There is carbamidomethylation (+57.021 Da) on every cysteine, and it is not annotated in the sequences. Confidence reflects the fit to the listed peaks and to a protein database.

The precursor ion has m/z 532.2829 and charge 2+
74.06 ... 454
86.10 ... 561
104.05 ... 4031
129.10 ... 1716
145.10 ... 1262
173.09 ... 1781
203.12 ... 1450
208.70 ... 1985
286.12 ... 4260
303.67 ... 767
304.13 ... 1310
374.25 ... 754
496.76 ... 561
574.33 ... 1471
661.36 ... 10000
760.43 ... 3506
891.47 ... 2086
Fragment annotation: 374.25 is y3 +ARK | 574.33 is y5 +AE | 661.36 is y6 +S | 760.43 is y7 +V | 891.47 is y8 +M | 496.76 is y9++ +T | 173.09 is b2 +AT | 304.13 is b3 +M | 129.10 is y1-H2O | 286.12 is b3-H2O | 145.10 is a2 | 74.06 is imm(T) | 104.05 is imm(M)
Best match: ATMVSAEARK
Estimated probability: 99%
Modified residues: none
Formula: C43H78N14O15S
Share of listed intensity explained: 87%
Backbone bonds with an ion: 6 of 9
Neutral mass: 1062.551 Da

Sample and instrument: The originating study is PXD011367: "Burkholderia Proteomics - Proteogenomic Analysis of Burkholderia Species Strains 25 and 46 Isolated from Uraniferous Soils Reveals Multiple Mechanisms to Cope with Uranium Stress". Taxon: Burkholderia sp. H5.7(2011). The digestion used trypsin. The experiment used Q Exactive as its mass spectrometer.